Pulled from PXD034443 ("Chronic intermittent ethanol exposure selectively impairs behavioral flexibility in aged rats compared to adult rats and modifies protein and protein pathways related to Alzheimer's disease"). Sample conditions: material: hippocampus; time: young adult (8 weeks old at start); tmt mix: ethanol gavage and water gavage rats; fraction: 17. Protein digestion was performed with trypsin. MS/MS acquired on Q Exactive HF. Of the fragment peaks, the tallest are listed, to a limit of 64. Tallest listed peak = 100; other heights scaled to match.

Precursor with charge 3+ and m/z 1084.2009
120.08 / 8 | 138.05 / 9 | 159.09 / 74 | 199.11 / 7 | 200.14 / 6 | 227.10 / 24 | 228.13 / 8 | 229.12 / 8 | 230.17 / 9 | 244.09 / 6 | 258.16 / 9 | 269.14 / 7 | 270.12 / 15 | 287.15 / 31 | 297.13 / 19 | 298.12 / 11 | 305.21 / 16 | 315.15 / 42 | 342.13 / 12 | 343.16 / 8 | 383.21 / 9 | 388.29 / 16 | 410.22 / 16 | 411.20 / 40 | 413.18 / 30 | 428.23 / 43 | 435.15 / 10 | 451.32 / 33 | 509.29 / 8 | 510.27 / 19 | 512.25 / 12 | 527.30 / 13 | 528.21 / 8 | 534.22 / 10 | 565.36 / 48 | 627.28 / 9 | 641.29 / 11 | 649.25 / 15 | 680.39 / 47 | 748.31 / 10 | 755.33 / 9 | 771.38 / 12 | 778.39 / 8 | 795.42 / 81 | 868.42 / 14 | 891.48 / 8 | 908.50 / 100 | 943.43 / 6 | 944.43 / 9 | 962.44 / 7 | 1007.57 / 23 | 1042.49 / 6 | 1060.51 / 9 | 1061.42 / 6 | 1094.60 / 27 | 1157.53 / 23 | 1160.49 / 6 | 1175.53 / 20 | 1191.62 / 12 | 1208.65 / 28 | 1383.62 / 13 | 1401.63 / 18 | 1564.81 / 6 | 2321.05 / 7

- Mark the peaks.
  451.32: y1, 565.36: y2, 680.39: y3, 795.42: y4, 908.50: y5, 1007.57: y6, 1094.60: y7, 1208.65: y8, 1564.81: y11, 315.15: b2, 428.23: b3, 527.30: b4, 1060.51: b9, 1175.53: b10, 1401.63: b12, 778.39: y4-NH3, 891.48: y5-NH3, 1191.62: y8-NH3, 297.13: b2-H2O, 298.12: b2-NH3, 410.22: b3-H2O, 411.20: b3-NH3, 509.29: b4-H2O, 510.27: b4-NH3, 771.38: b6-H2O, 943.43: b8-H2O, 1042.49: b9-H2O, 1157.53: b10-H2O, 1383.62: b12-H2O, 287.15: a2, 199.11: internal PE-CO, 200.14: internal NL-CO, 227.10: internal PE, 228.13: internal NL, 229.12: internal VE, 244.09: internal EN, 342.13: internal DPE, 343.16: internal VEN, 413.18: internal PEW, 435.15: internal FDGD, 512.25: internal PEWV, 528.21: internal DPEW, 641.29: internal PEWVE, 755.33: internal PEWVEN, 120.08: immonium F, 159.09: immonium W, 305.21: cleaved tag

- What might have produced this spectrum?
  1) QWIVFDGDVDPEWVENLNSVLDDNK[TMTpro], probability 99%

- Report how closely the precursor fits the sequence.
  We calculate m/z 1084.2003, so the error is +0.6 ppm.

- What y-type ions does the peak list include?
  y1, y2, y3, y4, y5, y6, y7, y8 and y11.

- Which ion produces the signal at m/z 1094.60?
  m/z 1094.60 is due to y7, that is, the last 7 residues (SVLDDNK), charge 1+.